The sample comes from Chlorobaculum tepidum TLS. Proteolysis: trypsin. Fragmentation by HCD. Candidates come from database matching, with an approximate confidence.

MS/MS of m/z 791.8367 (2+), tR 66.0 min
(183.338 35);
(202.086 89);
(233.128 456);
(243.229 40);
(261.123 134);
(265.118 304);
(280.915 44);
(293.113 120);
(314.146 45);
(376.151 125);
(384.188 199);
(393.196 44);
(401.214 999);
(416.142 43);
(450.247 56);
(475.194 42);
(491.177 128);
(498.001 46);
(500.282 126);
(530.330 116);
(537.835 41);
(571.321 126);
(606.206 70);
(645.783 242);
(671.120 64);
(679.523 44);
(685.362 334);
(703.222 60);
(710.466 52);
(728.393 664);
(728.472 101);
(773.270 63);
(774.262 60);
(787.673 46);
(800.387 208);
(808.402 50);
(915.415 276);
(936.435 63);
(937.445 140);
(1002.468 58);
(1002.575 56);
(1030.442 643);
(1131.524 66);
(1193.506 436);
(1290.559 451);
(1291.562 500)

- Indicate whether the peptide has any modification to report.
  None to report.

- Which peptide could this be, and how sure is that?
  - YEPYDDDNAVPER (0.99)

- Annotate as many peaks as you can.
  233.128	internal PY-CO
261.123	internal PY
265.118	a2
293.113	b2
376.151	internal PYD
384.188	y3-NH3
401.214	y3
416.142	internal DDNA
491.177	internal PYDD
500.282	y4
571.321	y5
606.206	internal PYDDD
645.783	y11++
685.362	y6
800.387	y7
915.415	y8
1030.442	y9
1193.506	y10
1290.559	y11
1291.562	y11 13C